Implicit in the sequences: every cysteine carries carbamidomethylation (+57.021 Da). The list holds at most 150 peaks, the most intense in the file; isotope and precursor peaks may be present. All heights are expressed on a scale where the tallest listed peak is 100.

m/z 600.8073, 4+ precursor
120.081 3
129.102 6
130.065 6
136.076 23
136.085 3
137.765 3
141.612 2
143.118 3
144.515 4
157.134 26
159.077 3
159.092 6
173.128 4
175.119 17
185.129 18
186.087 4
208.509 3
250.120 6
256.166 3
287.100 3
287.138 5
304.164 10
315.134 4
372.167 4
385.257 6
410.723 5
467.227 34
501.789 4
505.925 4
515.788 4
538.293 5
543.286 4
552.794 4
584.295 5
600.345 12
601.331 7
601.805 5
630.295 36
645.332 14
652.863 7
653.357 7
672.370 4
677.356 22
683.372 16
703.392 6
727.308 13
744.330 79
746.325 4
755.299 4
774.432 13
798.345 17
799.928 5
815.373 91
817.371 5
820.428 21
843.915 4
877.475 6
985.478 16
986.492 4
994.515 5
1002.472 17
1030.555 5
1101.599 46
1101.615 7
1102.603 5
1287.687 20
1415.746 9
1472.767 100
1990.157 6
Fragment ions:
mz,ion
175.119,y1
304.164,y2
467.227,y3
630.295,y4
744.330,y5
815.373,y6
985.478,y8
185.129,b2
256.166,b3
683.372,b7
820.428,b8
410.723,b8++
1030.555,b10
515.788,b10++
1101.599,b11
1287.687,b12
1415.746,b13
1472.767,b14
645.332,b18+++
287.138,y2-NH3
727.308,y5-NH3
798.345,y6-NH3
157.134,a2
159.077,AS internal
186.087,QG internal
372.167,WQG internal
136.076,Y immonium
159.092,W immonium
1102.603,b11 isotope
Rank 1: AIASKPDHPLAWQGLANYYER [99%]
Theoretical neutral mass: 2399.2022 Da
Intensity explained: 74%
Bonds covered: 15 of 20
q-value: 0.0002
Protein: Tetratricopeptide repeat protein 37 (LOC113507019, A0A7E5WZQ4)
Residues: 61-81
Protein's organism: Trichoplusia ni
Order not shown by the fragments: A1-I2, S4-D7, P9-L10

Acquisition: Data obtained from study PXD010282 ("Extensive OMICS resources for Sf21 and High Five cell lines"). Species in the dataset: Spodoptera frugiperda and Trichoplusia ni. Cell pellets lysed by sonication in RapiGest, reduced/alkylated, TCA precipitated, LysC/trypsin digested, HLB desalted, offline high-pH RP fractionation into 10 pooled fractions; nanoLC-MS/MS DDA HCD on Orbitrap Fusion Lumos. Sample details: strain: High Five; material: cells; extract: tryptic peptides, high pH reversed-phase prefractionated; method: MaxQuant Andromeda peak list, HCD FTMS. Enzyme: trypsin. Processing: isotope clusters collapsed and converted to charge 1; other peaks left as measured.